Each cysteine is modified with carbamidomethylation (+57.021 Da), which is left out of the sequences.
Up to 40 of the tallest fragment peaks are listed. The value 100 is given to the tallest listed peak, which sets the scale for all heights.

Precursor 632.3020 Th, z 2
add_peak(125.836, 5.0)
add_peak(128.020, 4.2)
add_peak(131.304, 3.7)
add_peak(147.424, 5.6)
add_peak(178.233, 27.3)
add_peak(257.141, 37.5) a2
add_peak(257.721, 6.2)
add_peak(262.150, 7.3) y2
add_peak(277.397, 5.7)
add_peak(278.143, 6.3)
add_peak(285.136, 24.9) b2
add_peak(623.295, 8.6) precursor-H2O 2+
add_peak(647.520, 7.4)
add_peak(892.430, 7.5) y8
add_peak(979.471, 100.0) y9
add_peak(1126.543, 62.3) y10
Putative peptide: HFSSELTAESR
Chance of being right: 0.90
Competing matches: none found
Chemical formula: C53H82N16O20
Calculated monoisotopic mass: 1262.5891 Da
Error: +0.3 ppm
Intensity explained: 78%
From protein: Transmembrane and ubiquitin-like domain-containing protein 1 (LOC113505786, A0A7E5WVT7)
Taxon: Trichoplusia ni
Stretches of unproven order: S4-E9, S10-R11

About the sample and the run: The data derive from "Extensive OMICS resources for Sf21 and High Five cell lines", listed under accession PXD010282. The study covers Spodoptera frugiperda and Trichoplusia ni. Experimental condition: strain: High Five; material: cells; extract: tryptic peptides, high pH reversed-phase prefractionated; method: MaxQuant Andromeda peak list, HCD FTMS. Proteolytic enzyme: trypsin. Peaks come from MaxQuant's processed lists, in which most multiply charged fragments are given as 1+.